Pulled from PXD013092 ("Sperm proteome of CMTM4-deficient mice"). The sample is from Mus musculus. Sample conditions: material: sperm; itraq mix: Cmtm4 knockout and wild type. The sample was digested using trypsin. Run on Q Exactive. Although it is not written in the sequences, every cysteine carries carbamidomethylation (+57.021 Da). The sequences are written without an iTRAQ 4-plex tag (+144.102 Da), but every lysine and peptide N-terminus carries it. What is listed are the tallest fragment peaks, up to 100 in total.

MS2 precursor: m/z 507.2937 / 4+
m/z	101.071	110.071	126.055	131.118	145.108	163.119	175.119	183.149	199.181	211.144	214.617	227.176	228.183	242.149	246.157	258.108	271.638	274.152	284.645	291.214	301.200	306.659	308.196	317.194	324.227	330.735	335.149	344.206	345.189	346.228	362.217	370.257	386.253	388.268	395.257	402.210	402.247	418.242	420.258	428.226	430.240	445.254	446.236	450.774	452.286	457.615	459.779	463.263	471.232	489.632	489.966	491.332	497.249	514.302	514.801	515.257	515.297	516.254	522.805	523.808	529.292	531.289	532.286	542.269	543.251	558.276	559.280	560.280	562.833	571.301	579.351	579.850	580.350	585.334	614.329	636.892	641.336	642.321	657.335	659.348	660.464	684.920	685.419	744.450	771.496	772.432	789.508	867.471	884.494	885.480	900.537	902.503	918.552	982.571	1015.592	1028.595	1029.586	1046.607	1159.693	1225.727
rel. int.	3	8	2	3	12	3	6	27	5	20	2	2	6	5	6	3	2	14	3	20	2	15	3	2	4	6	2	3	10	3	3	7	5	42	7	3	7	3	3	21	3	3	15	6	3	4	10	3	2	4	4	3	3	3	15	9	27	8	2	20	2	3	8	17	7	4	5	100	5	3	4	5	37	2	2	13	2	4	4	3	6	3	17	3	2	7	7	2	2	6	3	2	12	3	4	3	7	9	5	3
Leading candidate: EATNPPIIQEEKPK
Chance of being right: 99%
Chemical formula: C82[13C]9H152N21[15N]3O27
Error: -0.7 ppm
Cleavages seen: 13 of 13
Source protein: Protein disulfide-isomerase A3 (Pdia3, P27773)
Location: 483-496
Species: Mus musculus
Observed mass: 2025.146 Da
Matched peaks:
* 101.071 = Q immonium
* 145.108 = tag ion
* 183.149 = int. PI-CO
* 199.181 = int. II-CO
* 211.144 = int. PI
* 227.176 = int. II
* 242.149 = int. IQ
* 246.157 = a1
* 258.108 = int. QE
* 274.152 = b1
* 291.214 = y1
* 308.196 = int. PPI
* 317.194 = a2
* 324.227 = int. PII
* 330.735 = y3²⁺
* 345.189 = b2
* 370.257 = y2-H2O
* 386.253 = y4-H2O²⁺
* 388.268 = y2
* 395.257 = y4²⁺
* 402.247 = int. EK
* 418.242 = a3
* 428.226 = b3-H2O
* 446.236 = b3
* 450.774 = y5-H2O²⁺
* 452.286 = int. PIIQ
* 459.779 = y5²⁺
* 489.632 = y10³⁺
* 489.966 = y10³⁺+i
* 514.801 = y6-H2O²⁺
* 515.297 = y6-NH3²⁺
* 523.808 = y6²⁺
* 531.289 = int. EEK
* 532.286 = a4
* 542.269 = b4-H2O
* 543.251 = b4-NH3
* 560.280 = b4
* 580.350 = y7²⁺
* 636.892 = y8²⁺
* 657.335 = b5
* 659.348 = int. QEEK
* 660.464 = y3
* 685.419 = y9²⁺
* 771.496 = y4-H2O
* 789.508 = y4
* 867.471 = b7
* 900.537 = y5-H2O
* 918.552 = y5
* 1028.595 = y6-H2O
* 1029.586 = y6-NH3
* 1046.607 = y6
* 1159.693 = y7